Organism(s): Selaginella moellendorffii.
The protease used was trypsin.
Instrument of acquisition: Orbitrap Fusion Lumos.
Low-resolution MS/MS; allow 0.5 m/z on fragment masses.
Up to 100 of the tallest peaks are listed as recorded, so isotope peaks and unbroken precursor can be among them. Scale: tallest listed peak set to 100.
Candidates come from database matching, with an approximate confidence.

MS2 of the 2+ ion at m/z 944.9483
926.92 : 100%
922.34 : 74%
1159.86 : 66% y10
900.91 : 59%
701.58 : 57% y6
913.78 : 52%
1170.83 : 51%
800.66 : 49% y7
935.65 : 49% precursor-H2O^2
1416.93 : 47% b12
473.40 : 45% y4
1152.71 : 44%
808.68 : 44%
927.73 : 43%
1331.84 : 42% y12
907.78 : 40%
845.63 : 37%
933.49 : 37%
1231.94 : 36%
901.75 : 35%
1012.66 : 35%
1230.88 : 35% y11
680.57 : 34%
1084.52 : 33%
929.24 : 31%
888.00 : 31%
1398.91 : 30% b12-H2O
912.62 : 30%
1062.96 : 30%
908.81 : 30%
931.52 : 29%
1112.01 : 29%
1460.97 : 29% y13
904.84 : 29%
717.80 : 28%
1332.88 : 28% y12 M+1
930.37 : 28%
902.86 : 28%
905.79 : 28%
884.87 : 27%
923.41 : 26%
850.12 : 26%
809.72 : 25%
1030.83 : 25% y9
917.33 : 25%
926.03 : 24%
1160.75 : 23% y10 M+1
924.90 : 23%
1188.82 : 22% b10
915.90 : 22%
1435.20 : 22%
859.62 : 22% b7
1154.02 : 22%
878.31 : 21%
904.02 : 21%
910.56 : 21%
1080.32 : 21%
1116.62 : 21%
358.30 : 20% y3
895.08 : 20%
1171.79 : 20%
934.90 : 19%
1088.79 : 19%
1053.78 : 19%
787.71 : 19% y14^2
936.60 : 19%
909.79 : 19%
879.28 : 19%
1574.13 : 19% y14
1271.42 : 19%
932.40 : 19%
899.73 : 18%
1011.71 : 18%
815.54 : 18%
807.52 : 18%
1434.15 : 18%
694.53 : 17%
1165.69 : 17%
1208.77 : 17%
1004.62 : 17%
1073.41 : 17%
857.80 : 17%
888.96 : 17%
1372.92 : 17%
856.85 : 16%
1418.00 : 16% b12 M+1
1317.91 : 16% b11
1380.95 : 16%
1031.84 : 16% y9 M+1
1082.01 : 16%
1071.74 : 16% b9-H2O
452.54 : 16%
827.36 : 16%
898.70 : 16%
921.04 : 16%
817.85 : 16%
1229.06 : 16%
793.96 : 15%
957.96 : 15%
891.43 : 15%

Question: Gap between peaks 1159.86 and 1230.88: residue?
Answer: Spacing 71.02 -> alanine (A), residue mass 71.04.

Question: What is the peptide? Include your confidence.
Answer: EWIETAEETVEVDPNK, 99%

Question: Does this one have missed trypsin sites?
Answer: No missed sites.